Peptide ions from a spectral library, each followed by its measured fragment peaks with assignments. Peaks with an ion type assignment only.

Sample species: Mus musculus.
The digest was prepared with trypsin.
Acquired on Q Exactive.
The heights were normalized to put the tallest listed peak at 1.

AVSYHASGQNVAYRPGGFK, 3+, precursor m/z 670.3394
143.1183 : 0.62 a2; 147.1125 : 0.18 y1; 171.1131 : 0.34 b2; 258.1448 : 0.20 b3; 388.1626 : 0.24 int(SYH); 459.1986 : 0.15 int(SYHA)
505.2793 : 0.28 y5; 726.3730 : 0.36 y14++; 794.9058 : 0.36 y15++; 824.4432 : 0.38 y7; 895.4799 : 1.00 y8; 901.4183 : 0.17 b9
1015.4537 : 0.29 b10
Conf.: 99%

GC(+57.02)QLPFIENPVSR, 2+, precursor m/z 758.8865
120.0812 : 0.27 imm F; 133.0434 : 0.12 imm C(cam); 175.1195 : 0.10 y1; 190.0649 : 0.06 a2; 197.1286 : 0.05 int(PV); 211.1445 : 0.06 int(LP)
214.1557 : 0.07 int(QL-CO); 217.1341 : 0.05 int(PF-CO); 218.0598 : 0.32 b2; 242.1507 : 0.05 int(QL); 245.1296 : 0.08 int(PF); 346.1184 : 0.38 b3
431.2079 : 0.05 a4; 458.2744 : 0.06 y4; 459.2019 : 0.08 b4; 529.7851 : 0.05 y9++; 572.3167 : 0.14 y5; 701.3583 : 0.10 y6
814.4413 : 0.10 y7; 961.5119 : 0.08 y8; 1058.5654 : 1.00 y9; 1171.6472 : 0.07 y10
Conf.: 99%

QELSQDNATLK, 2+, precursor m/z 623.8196
86.0972 : 1.00 imm L/I; 101.0717 : 0.25 a1; 129.1027 : 0.37 y1-H2O; 130.0867 : 0.19 y1-NH3; 145.0975 : 0.08 int(AT-CO); 147.1133 : 0.41 y1
173.0928 : 0.09 int(AT); 173.1290 : 0.15 int(LS-CO); 201.1238 : 0.11 int(LS); 216.0987 : 0.08 int(SQ); 230.1138 : 0.25 a2; 240.0983 : 0.27 b2-H2O
241.0822 : 0.18 b2-NH3; 258.1089 : 0.24 b2; 260.1978 : 0.16 y2; 353.1829 : 0.08 b3-H2O; 354.1669 : 0.08 b3-NH3; 361.2460 : 0.16 y3
371.1942 : 0.08 b3; 486.2678 : 0.18 y9-H2O++; 546.3279 : 0.14 y5; 614.8137 : 0.23 precursor-H2O++; 615.3163 : 0.24 precursor-H2O++ isotope; 661.3541 : 0.23 y6
772.3872 : 0.11 y7-NH3; 789.4129 : 0.13 y7; 876.4451 : 0.35 y8; 989.5352 : 0.16 y9
Conf.: 99%

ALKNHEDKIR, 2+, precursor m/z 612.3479
86.0971 : 0.40 imm L/I; 110.0717 : 0.20 imm H; 157.1333 : 0.50 a2; 175.1190 : 1.00 y1; 399.2181 : 0.12 y6++; 416.2980 : 0.61 y3
456.2382 : 0.48 y7++; 511.7787 : 0.22 y8-NH3++; 520.2841 : 0.47 y8++; 531.3258 : 0.19 y4; 603.8290 : 0.41 precursor-NH3++; 660.3657 : 0.41 y5
797.4294 : 0.86 y6; 894.4535 : 0.17 y7-NH3; 911.4619 : 0.42 y7; 1039.5587 : 0.15 y8
Conf.: 99%